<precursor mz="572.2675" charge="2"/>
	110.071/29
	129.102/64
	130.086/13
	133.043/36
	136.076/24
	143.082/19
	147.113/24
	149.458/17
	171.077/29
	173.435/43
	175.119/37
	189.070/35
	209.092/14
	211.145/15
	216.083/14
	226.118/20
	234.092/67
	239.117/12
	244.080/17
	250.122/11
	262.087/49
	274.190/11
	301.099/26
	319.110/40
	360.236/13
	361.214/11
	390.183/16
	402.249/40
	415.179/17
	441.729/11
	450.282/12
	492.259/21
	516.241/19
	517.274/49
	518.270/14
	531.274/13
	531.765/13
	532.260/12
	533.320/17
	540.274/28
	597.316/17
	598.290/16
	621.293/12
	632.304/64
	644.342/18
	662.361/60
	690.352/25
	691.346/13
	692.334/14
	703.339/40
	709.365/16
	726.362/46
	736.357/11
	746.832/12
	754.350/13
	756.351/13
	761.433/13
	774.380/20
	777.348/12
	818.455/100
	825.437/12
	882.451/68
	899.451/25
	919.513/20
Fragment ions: 147.113 y1, 450.282 y3, 597.316 y4, 726.362 y5, 825.437 y6, 882.451 y7, 441.729 y7 2+, 492.259 y8 2+, 262.087 b2, 319.110 b3, 129.102 y1-H2O, 130.086 y1-NH3, 533.320 y4-CH4SO, 662.361 y5-CH4SO, 761.433 y6-CH4SO, 818.455 y7-CH4SO, 244.080 b2-H2O, 301.099 b3-H2O, 133.043 a1, 234.092 a2
Leading candidate: C[Carbamidomethyl]TGVEM[Oxidation]FRK
Confidence: 99%
Formula: C47H78N14O15S2 | Theoretical neutral mass: 1142.5213 Da | Error: -0.7 ppm | Protein: Elongation factor Tu (tuf, Q8R603) | Precursor neutral mass: 1142.520 Da | Termini: one end was not made by the enzyme

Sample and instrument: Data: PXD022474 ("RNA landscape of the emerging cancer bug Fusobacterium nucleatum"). The sample was taken from Fusobacterium nucleatum subsp. nucleatum ATCC 23726. The study maps the RNA landscape of Fusobacterium nucleatum and tests the regulatory sRNA FoxI by proteomics. Total protein or outer membrane fractions were analysed from bacteria carrying an empty vector, a FoxI overexpression plasmid, or a plasmid expressing the mutant FoxI-3C, with a gel region of interest analysed. Recorded for this sample: strain: ATCC 23726. Enzyme: trypsin. The instrument was Orbitrap Fusion, and the fragmentation method was HCD.